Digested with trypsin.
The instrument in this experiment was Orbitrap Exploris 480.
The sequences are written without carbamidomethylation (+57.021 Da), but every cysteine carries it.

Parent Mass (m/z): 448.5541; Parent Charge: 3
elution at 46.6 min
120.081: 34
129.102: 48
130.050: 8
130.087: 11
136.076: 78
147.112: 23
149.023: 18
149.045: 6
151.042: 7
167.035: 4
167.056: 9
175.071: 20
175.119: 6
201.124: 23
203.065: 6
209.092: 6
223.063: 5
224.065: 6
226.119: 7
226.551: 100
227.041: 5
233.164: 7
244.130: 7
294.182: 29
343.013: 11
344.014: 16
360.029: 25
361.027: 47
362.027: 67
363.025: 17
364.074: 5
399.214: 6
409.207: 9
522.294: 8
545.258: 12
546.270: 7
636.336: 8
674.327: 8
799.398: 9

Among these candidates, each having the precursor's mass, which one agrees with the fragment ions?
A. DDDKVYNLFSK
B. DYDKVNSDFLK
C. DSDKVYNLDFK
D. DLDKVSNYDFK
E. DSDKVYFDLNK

Answer: C
Matched b and y ions stand at 1 for A, 2 for B, 8 for C, 3 for D and 5 for E.

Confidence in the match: near certain
Assigned peaks: 136.08 (imm(Y)) | 129.10 (y1-H2O) | 120.08 (imm(F)) | 294.18 (y2) | 147.11 (y1) | 175.07 (a2) | 545.26 (b5) | 130.09 (y1-NH3) | 409.21 (y3) | 799.40 (y6) | 636.34 (y5) | 522.29 (y4) | 203.07 (b2)